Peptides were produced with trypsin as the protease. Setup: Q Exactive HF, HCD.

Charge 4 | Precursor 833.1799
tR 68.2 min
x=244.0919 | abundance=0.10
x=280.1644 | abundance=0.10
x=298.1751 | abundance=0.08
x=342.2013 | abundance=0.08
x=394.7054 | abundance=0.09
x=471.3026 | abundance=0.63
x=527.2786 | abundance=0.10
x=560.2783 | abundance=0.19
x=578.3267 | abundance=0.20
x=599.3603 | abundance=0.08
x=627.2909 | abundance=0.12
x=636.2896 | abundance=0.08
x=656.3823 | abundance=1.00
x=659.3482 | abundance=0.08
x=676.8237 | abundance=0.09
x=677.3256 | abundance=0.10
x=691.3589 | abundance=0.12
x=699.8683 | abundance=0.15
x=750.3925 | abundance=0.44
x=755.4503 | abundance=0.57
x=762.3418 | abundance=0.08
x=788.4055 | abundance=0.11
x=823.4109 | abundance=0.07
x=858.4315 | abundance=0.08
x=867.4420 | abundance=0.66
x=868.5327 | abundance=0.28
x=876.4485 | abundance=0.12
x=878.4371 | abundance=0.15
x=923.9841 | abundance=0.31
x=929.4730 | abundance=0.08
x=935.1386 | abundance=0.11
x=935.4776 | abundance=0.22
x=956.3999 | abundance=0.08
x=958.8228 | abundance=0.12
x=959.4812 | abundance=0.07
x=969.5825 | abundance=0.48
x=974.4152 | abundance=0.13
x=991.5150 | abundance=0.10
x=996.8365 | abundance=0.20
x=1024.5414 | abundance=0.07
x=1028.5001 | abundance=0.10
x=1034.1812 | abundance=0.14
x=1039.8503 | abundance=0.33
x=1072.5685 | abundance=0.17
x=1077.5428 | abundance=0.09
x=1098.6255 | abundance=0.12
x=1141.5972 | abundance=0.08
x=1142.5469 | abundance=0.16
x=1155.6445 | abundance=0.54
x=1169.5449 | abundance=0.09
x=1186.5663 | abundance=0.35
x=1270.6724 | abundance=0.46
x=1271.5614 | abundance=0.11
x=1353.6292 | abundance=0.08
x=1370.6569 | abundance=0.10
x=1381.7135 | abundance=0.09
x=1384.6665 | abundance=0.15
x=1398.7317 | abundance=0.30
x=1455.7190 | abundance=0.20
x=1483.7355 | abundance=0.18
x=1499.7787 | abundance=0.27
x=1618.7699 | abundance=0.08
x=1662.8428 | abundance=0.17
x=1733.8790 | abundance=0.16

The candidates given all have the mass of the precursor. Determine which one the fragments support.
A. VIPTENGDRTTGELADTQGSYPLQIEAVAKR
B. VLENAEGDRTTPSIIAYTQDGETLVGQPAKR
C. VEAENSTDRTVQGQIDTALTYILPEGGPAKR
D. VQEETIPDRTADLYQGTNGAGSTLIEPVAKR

B

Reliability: 99%
Fragment matches:
y6+	656.3823
y16++	867.4420
y4+	471.3026
y7+	755.4503
y11+	1155.6445
y9+	969.5825
y12+	1270.6724
y14++	750.3925
b11+	1186.5663
y29+++	1039.8503
y17++	923.9841
y13+	1398.7317
y8+	868.5327
y14+	1499.7787
y26+++ isotope	935.4776
y28+++	996.8365
y11++	578.3267
b14+	1483.7355
y15+	1662.8428
y20++	1072.5685
y16+	1733.8790
y13++	699.8683
y10+	1098.6255
y27+++	958.8228
y13-NH3++	691.3589
y26+++	935.1386
b5+	527.2786
b13-H2O++ isotope	677.3256
int(PSI-H2O)	280.1644
b13+	1370.6569
int(EN)	244.0919
y30+++	1077.5428
b13-H2O++	676.8237
y13-NH3+	1381.7135
b11-NH3+	1169.5449
y5+	599.3603
b3+	342.2013
int(PSI)	298.1751
y16-H2O++	858.4315
b13-NH3+	1353.6292
y15-NH3++	823.4109